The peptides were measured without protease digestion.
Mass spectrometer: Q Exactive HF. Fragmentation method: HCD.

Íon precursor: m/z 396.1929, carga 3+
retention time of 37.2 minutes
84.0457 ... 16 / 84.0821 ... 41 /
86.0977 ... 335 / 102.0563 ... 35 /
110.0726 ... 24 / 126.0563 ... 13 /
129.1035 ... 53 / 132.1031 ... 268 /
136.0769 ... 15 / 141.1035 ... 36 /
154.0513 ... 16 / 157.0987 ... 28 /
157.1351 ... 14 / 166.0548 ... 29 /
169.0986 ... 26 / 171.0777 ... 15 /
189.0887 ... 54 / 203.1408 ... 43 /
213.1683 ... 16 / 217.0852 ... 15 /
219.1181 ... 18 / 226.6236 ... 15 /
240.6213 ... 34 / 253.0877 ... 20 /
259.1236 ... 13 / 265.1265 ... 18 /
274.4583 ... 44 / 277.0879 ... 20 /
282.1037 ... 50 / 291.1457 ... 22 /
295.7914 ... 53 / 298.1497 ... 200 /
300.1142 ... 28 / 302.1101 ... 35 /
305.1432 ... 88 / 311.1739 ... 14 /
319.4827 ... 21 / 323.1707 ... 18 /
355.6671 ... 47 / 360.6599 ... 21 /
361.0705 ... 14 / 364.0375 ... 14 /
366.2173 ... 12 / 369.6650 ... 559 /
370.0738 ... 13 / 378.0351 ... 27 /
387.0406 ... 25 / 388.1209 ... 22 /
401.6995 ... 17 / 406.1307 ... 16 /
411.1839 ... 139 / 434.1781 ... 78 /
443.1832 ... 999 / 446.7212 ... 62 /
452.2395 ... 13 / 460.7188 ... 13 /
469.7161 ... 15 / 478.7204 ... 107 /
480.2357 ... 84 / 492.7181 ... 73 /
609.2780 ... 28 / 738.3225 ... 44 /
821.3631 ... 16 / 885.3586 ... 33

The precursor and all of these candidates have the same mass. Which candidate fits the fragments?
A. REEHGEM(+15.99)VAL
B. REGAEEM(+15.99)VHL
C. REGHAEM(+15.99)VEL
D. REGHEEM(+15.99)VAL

D - REGHEEM(+15.99)VAL.

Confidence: confident
Assigned peaks: Imm-E-H2O 84.0457, Imm-L/I 86.0977, Imm-E 102.0563, Imm-H 110.0726, y1+ 132.1031, y2+ 203.1408, b4++ 240.6213, internal-EM(+15.99) 277.0879, b5++ 305.1432, b6-H2O++ 360.6599, b6++ 369.6650, internal-EEM(+15.99)-H2O 388.1209, internal-EEM(+15.99) 406.1307, b7-H2O++ 434.1781, b7++ 443.1832, a4+ 452.2395, b4+ 480.2357, b8++ 492.7181, b5+ 609.2780, b6+ 738.3225, b7-CH4SO+ 821.3631, b7+ 885.3586